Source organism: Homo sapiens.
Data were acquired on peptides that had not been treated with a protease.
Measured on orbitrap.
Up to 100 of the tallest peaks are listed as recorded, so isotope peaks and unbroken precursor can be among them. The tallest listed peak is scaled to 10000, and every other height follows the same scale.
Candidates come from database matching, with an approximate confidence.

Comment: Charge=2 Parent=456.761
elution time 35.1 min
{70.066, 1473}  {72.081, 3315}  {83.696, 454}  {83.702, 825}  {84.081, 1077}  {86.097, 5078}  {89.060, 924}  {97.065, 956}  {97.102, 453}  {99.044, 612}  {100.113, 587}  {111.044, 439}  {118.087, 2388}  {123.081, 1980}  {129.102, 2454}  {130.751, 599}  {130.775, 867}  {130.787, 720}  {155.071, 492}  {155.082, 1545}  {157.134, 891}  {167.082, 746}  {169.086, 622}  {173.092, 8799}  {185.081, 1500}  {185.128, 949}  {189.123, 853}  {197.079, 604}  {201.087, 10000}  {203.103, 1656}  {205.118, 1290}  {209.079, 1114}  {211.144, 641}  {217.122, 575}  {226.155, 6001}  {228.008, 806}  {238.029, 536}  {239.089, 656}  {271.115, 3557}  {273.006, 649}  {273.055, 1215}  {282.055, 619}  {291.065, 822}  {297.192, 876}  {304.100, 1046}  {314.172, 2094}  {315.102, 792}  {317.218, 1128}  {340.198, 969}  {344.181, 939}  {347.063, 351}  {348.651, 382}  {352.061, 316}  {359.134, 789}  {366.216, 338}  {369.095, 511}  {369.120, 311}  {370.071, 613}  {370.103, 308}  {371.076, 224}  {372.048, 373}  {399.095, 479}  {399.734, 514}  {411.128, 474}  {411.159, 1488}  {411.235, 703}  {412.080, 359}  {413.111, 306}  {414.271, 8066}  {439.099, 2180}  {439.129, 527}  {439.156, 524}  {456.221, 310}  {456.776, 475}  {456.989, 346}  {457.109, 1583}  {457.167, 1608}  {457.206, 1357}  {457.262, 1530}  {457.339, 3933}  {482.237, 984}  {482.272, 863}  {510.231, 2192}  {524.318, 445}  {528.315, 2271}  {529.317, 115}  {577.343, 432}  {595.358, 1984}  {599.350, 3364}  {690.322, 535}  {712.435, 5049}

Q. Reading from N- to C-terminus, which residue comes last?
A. Valine, written V.

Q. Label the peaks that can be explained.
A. 70.066 = P immonium; 72.081 = V immonium; 84.081 = K-NH3 immonium; 86.097 = L/I immonium; 118.087 = y1; 157.134 = internal-LA-CO; 173.092 = a2; 185.128 = internal-LA; 189.123 = y2; 201.087 = b2; 226.155 = internal-PK; 297.192 = internal-PKA; 314.172 = b3; 317.218 = y3; 340.198 = internal-NPK; 411.235 = internal-ANPK; 414.271 = y4; 528.315 = y5; 529.317 = y5 M+1; 599.350 = y6; 712.435 = y7

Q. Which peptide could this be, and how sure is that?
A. AELANPKAV
Reliability: secure, 99%

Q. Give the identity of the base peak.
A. Ion b2 is the peak at m/z 201.087: the first 2 residues (AE), charge 1+.

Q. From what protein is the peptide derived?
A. Dehydrogenase/reductase SDR family member 9 (DHRS9, Q9BPW9), residues 311 to 319.

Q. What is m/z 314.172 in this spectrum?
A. m/z 314.172 is labelled b3, which refers to the first 3 residues (AEL), charge 1+.

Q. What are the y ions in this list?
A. y1, y2, y3, y4, y5, y6 and y7.